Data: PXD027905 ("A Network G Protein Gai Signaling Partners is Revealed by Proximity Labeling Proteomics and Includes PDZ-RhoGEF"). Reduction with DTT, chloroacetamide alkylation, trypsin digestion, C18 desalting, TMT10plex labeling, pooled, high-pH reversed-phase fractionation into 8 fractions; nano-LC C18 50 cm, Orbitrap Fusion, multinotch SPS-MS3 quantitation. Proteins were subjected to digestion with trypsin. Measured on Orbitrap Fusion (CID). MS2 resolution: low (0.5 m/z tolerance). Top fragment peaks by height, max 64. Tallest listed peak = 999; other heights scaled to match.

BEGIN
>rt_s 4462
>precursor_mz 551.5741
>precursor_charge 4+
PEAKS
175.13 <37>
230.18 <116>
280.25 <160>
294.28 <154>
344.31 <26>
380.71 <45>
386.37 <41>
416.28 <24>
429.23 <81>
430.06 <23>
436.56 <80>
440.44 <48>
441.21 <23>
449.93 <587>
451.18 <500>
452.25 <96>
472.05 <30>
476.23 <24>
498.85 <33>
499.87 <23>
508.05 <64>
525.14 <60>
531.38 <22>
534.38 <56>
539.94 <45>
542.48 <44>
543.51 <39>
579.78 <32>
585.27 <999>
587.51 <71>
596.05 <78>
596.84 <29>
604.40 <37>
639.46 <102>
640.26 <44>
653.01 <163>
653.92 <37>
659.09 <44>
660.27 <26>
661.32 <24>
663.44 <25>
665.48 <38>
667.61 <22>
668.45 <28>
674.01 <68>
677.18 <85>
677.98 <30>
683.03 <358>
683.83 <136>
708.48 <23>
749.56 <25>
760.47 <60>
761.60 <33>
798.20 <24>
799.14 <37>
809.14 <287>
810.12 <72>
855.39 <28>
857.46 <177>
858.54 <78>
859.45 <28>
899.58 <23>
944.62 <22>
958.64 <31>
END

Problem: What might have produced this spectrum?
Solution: (+229.16)-K(+229.16)PSQPPPRPPPDYLR
Reliability: 99%
Competing matches: none

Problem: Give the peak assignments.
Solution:
175.13,y1+ +R
451.18,y3+ +YL
663.44,y5+ +PD
857.46,y7+ +PP
429.23,y7++
604.40,y10++ +PPR
653.01,y11++ +P
809.14,y14++ +PSQ
587.51,b1+ +(+229.16)-K(+229.16)
294.28,b1++
899.58,b4+ +PSQ
674.01,b8++
449.93,b8+++
585.27,b12+++
958.64,b13++ +Y
639.46,b13+++
677.18,b14+++ +L
452.25,y3+ M+1
858.54,y7+ M+1